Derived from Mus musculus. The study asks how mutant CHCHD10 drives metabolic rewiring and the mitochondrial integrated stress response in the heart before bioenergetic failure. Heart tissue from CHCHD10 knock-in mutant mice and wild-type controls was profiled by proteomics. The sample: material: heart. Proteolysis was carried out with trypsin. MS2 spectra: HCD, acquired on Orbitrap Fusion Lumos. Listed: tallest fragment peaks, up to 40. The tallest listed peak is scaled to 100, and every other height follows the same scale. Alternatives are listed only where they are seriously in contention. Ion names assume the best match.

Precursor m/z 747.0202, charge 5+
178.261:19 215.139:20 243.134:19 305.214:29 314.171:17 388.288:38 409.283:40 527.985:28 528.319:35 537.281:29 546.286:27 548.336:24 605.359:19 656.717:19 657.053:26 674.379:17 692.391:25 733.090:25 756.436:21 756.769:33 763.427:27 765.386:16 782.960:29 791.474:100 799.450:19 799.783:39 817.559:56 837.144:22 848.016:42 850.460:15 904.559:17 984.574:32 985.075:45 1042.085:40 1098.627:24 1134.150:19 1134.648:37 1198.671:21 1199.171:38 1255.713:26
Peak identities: 817.559 y4, 409.283 y4++, 791.474 y11++, 527.985 y11+++, 848.016 y12++, 904.559 y13++, 984.574 y14++, 656.717 y14+++, 1042.085 y15++, 1098.627 y16++, 1134.150 y17++, 756.436 y17+++, 1198.671 y18++, 799.450 y18+++, 837.144 y19+++, 548.336 b2, 605.359 b3, 692.391 b4, 763.427 b5, 850.460 b6, 782.960 y11-NH3++, 674.379 b4-H2O, 546.286 b9-H2O++, 215.139 int TL, 243.134 int LE, 314.171 int LEA, 305.214 tag ion, 528.319 y11+++ isotope, 657.053 y14+++ isotope, 756.769 y17+++ isotope, 799.783 y18+++ isotope, 985.075 y14++ isotope, 1134.648 y17++ isotope, 1199.171 y18++ isotope
Peptide: K(tmtpro)DGSASGTTLLEALDC(cam)ILPPTRPTDK(tmtpro)PLR, 99%
Mods: a TMTpro tag on K1, carbamidomethylation on C16 and a TMTpro tag on K26 | Formula: C150[13C]14H278N40[15N]4O51S | Mass error: +1.7 ppm | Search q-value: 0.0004 | Measured neutral mass: 3730.065 Da